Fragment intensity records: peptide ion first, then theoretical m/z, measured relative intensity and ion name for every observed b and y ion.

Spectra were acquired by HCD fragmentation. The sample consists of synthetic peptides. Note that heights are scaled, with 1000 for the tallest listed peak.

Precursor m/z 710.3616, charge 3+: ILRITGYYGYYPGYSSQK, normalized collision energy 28
  147.113|19 [y1]
  227.175|5 [b2]
  275.171|12 [y2]
  362.203|30 [y3]
  383.277|10 [b3]
  383.690|437 [y7++]
  409.250|11 [b7++]
  449.235|49 [y4]
  465.222|103 [y8++]
  490.782|16 [b8++]
  496.361|6 [b4]
  519.293|42 [b9++]
  597.408|10 [b5]
  600.824|26 [b10++]
  612.299|40 [y5]
  654.430|25 [b6]
  656.796|3 [y11++]
  669.320|126 [y6]
  682.356|9 [b11++]
  766.373|1000 [y7]
  817.493|149 [b7]
  929.436|162 [y8]
  980.556|67 [b8]
  991.986|3 [b17++]
  1008.497|3 [y17++]
  1037.578|318 [b9]
  1092.500|34 [y9]
  1149.521|69 [y10]
  1200.641|313 [b10]
  1312.584|6 [y11]
  1363.704|109 [b11]

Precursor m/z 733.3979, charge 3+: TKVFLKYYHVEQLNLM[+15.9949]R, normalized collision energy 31
  175.119|165 [y1]
  230.150|1000 [b2]
  322.154|46 [y2]
  329.218|652 [b3]
  435.238|44 [y3]
  476.287|123 [b4]
  549.281|182 [y4]
  578.301|159 [y9++]
  589.371|77 [b5]
  590.829|170 [b9++]
  640.364|143 [b10++]
  659.832|63 [y10++]
  662.365|178 [y5]
  704.885|106 [b11++]
  717.466|24 [b6]
  741.364|120 [y11++]
  768.914|56 [b12++]
  790.424|209 [y6]
  805.411|323 [y12++]
  825.456|58 [b13++]
  861.953|213 [y13++]
  880.529|28 [b7]
  882.478|25 [b14++]
  919.467|519 [y7]
  935.488|467 [y14++]
  985.022|429 [y15++]
  1018.535|260 [y8]
  1043.592|32 [b8]
  1155.594|213 [y9]
  1180.651|53 [b9]
  1318.657|124 [y10]
  1481.721|73 [y11]
  1609.816|19 [y12]

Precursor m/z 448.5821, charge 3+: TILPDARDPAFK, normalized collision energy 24
  147.113|22 [y1]
  215.139|210 [b2]
  294.181|24 [y2]
  328.223|35 [b3]
  402.722|141 [y7++]
  460.235|12 [y8++]
  462.271|182 [y4]
  508.762|381 [y9++]
  565.304|1000 [y10++]
  621.846|64 [y11++]
  804.436|10 [y7]
  919.463|11 [y8]
  1016.516|7 [y9]

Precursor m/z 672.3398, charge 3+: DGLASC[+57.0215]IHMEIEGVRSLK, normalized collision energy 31
  147.113|250 [y1]
  173.056|140 [b2]
  260.197|61 [y2]
  286.140|454 [b3]
  330.214|29 [y6++]
  347.229|33 [y3]
  357.177|79 [b4]
  503.330|70 [y4]
  581.318|35 [y10++]
  602.398|24 [y5]
  649.848|348 [y11++]
  659.420|199 [y6]
  706.390|125 [y12++]
  786.405|204 [y13++]
  829.921|663 [y14++]
  865.440|1000 [y15++]
  901.547|93 [y8]
  921.982|76 [y16++]
  1030.589|192 [y9]
  1161.630|235 [y10]
  1227.550|22 [b11]
  1298.688|123 [y11]

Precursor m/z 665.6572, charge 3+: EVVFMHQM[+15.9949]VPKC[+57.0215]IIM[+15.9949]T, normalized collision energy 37
  120.066|524 [y1]
  229.118|1000 [b2]
  267.101|939 [y2]
  328.187|219 [b3]
  380.185|142 [y3]
  743.354|458 [b6]
  751.851|60 [b12++]
  871.413|234 [b7]
  878.447|316 [y7]
  938.453|52 [b15++]
  1018.448|191 [b8]
  1117.517|260 [b9]
  1214.570|61 [b10]

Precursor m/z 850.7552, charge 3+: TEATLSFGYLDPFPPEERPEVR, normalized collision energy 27
  175.119|24 [y1]
  231.098|278 [b2]
  274.187|81 [y2]
  302.135|141 [b3]
  328.696|5 [y5++]
  393.217|11 [y6++]
  403.182|118 [b4]
  500.283|13 [y4]
  506.265|21 [y8++]
  516.266|33 [b5]
  554.791|149 [y9++]
  603.298|25 [b6]
  628.325|6 [y10++]
  656.384|19 [y5]
  676.852|1000 [y11++]
  734.365|108 [y12++]
  750.367|8 [b7]
  785.426|15 [y6]
  790.907|111 [y13++]
  807.388|16 [b8]
  872.439|119 [y14++]
  900.949|437 [y15++]
  970.452|12 [b9]
  974.484|299 [y16++]
  1018.000|567 [y17++]
  1074.542|183 [y18++]
  1108.575|16 [y9]
  1125.066|125 [y19++]
  1160.584|186 [y20++]
  1198.563|9 [b11]
  1352.696|32 [y11]

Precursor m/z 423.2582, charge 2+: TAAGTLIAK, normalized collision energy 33
  147.113|177 [y1]
  173.092|1000 [b2]
  218.150|382 [y2]
  244.129|53 [b3]
  301.151|54 [b4]
  331.234|333 [y3]
  337.216|5 [y7++]
  402.198|6 [b5]
  444.318|116 [y4]
  515.282|5 [b6]
  545.366|76 [y5]
  602.387|396 [y6]
  673.424|767 [y7]
  744.461|145 [y8]

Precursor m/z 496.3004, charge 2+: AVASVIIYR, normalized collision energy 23
  171.113|476 [b2]
  175.119|19 [y1]
  242.150|144 [b3]
  282.679|3 [y4++]
  329.182|80 [b4]
  332.213|23 [y5++]
  338.182|69 [y2]
  375.729|7 [y6++]
  411.248|83 [y7++]
  428.250|56 [b5]
  451.266|143 [y3]
  460.782|21 [y8++]
  541.334|27 [b6]
  564.350|465 [y4]
  654.419|9 [b7]
  663.419|176 [y5]
  750.451|351 [y6]
  817.482|2 [b8]
  821.488|1000 [y7]
  920.556|5 [y8]